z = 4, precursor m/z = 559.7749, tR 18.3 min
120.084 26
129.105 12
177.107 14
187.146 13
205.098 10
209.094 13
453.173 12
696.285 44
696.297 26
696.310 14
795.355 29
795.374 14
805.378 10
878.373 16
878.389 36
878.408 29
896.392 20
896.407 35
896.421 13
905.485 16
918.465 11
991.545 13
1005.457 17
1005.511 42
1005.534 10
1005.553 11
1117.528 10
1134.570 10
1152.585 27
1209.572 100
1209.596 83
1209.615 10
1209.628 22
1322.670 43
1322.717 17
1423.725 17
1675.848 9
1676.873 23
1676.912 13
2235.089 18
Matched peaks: 805.378 y7 | 918.465 y8 | 1005.511 y9 | 1152.585 y10 | 1209.596 y11 | 1322.670 y12 | 1423.725 y13 | 1134.570 y10-H2O | 209.094 b2-H2O | 453.173 b4-H2O | 696.285 b6-H2O | 795.355 b7-H2O | 896.407 b8-H2O | 177.107 internal GF-CO | 205.098 internal GF | 120.084 immonium F
Putative peptide: EPEDKDVTIGFSLDRTKNDG
Assignment confidence: 0.90
Alternatives: none in contention
Chemical formula: C94H150N26O37
Theoretical neutral mass: 2235.0655 Da
Precursor error: +2.2 ppm
Intensity explained: 47%
Cleavages seen: 7 of 19
Source protein: Protein GPR107 (GPR107, Q5VW38)
Species: Homo sapiens
Neutral mass: 2235.070 Da
Order taken from the database: E1-V7, D14-G20

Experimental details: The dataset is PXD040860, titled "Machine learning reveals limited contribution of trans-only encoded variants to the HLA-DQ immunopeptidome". Sample source (organism): Homo sapiens. The sample: run type: fraction series; strain: IHW09100; material: HLA-homozygous B lymphoblastoid cells; medium: RPMI with 15% fetal bovine serum and sodium pyruvate; extract: HLA-DQ-bound peptides (SPVL3 antibody affinity eluate); fraction: RP-HPLC fraction 20. No protease was used to prepare these peptides. Mass spectrometer: TripleTOF 5600.